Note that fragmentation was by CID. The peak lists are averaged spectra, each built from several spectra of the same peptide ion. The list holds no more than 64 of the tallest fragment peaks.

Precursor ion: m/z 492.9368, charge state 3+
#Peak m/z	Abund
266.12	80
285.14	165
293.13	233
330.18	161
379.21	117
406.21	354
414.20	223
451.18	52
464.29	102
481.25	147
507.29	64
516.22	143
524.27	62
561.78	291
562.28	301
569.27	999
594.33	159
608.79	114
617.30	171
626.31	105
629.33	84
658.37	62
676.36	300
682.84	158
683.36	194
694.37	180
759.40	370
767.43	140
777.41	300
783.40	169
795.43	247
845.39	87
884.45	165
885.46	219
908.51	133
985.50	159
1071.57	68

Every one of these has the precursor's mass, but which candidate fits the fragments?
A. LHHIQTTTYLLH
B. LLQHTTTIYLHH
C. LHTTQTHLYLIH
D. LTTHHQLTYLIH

B

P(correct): 0.99
Marked peaks: 569.27 is y4 | 406.21 is y3 | 562.28 is y9++ isotope | 676.36 is b6-H2O | 777.41 is b7-H2O | 561.78 is y9++ | 795.43 is b7 | 293.13 is y2 | 414.20 is internal YLH | 694.37 is b6 | 617.30 is y10-NH3++ | 783.40 is y6 | 285.14 is y4++ | 884.45 is y7 | 985.50 is y8 | 767.43 is a7 | 908.51 is b8 | 379.21 is internal LQH | 266.12 is internal QH | 1071.57 is b9